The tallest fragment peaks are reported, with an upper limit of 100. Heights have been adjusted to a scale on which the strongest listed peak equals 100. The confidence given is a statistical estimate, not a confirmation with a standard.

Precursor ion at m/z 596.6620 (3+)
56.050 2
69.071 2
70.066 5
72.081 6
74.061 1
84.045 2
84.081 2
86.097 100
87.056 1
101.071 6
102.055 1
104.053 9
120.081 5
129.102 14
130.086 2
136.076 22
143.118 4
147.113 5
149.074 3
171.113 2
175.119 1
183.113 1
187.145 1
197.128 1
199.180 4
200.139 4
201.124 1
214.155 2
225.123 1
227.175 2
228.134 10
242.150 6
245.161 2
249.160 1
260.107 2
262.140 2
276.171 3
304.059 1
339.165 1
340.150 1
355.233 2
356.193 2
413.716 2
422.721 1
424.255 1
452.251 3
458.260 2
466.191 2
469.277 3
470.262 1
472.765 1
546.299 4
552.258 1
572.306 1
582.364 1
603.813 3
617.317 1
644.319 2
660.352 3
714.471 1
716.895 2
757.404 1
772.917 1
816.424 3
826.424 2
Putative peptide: GGIQLLDFKPFNPVDK (99%)
Molecular formula: C84H130N20O23
Matched intensity: 76%
Cleavages seen: 11 of 15
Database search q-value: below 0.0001
Protein: Plasma membrane ATPase (CNAG_06400, J9VWK6)
Position in protein: 457-472
Taxon: Cryptococcus neoformans
Stretches of unproven order: G1-I3, P10-F11, P13-V14
Explained peaks:
* 70.066 = immonium P
* 72.081 = immonium V
* 74.061 = y1++
* 84.045 = immonium Q-NH3
* 84.081 = immonium K-NH3
* 86.097 = immonium L/I
* 87.056 = a2
* 101.071 = immonium Q
* 120.081 = immonium F
* 129.102 = y1-H2O
* 130.086 = y1-NH3
* 143.118 = internal GI-CO
* 147.113 = y1
* 171.113 = internal GI
* 197.128 = internal PV
* 199.180 = internal LL-CO
* 200.139 = a3
* 214.155 = internal IQ-CO
* 227.175 = internal LL
* 228.134 = b3
* 242.150 = internal IQ
* 262.140 = y2
* 276.171 = internal FK
* 339.165 = b4-NH3
* 355.233 = internal IQL
* 356.193 = b4
* 452.251 = b5-NH3
* 458.260 = y4
* 469.277 = b5
* 470.262 = internal QLLD
* 472.765 = y8++
* 546.299 = y9++
* 572.306 = y5
* 582.364 = b6
* 603.813 = y10++
* 660.352 = y11++
* 716.895 = y12++
* 816.424 = y7

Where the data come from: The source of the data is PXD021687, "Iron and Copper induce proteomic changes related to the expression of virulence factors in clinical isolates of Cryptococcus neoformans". The biological source of the sample is Cryptococcus neoformans VNI. Cells were broken by bead beating in lysis buffer and the cytoplasmic extract was cleaned on a concentrator gel. Proteins were reduced, alkylated and digested in-gel with trypsin. Label-free nanoLC-MS/MS was run on an EASY-nLC1000 with a Q Exactive HF. Recorded for this sample: strain: clinical isolate 2807 (VNI); material: cytoplasmic protein extract of yeast cells; medium: minimal medium. The digesting enzyme was trypsin. Mass spectrometer: Q Exactive HF.